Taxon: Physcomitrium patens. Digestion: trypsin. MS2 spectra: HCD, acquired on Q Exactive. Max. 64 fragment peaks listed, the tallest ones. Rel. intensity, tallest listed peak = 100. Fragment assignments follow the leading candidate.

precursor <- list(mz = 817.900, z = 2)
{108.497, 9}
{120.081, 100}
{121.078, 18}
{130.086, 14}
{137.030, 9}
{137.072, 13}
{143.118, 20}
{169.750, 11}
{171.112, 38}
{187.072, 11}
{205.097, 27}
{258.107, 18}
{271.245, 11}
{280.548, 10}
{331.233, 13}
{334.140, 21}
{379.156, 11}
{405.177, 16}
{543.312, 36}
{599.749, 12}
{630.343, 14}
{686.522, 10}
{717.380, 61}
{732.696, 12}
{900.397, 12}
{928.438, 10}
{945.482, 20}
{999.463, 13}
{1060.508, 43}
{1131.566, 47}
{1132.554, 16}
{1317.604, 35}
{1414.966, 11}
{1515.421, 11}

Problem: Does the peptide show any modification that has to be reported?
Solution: No modification to report.

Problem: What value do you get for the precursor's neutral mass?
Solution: Subtract 1.00728 from the m/z and multiply the result by 2: 1633.785 Da.

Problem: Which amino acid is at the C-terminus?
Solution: Lysine [K].

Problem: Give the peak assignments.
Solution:
331.233  y3 +ALK
543.312  y5 +PD
630.343  y6 +S
717.380  y7 +S
945.482  y9 +EV
1060.508  y10 +D
1131.566  y11 +A
1317.604  y13 +GE
171.112  b2 +VA
130.086  y1-NH3
900.397  b9-H2O
143.118  a2
187.072  int. GE
205.097  int. FG
258.107  int. GEA
334.140  int. FGE
405.177  int. AFGE
120.081  imm(F)

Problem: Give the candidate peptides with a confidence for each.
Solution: VAFGEADEVSSPDALK
Confidence in the match: near certain
Could also be: none

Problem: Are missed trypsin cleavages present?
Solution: The peptide contains none.

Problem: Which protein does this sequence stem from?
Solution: Uncharacterized protein (LOC112275855, A0A2K1IJK1), residues 3 to 18.

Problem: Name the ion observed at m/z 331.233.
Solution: Assignment for m/z 331.233: y3, i.e. the last 3 residues (ALK), charge 1+.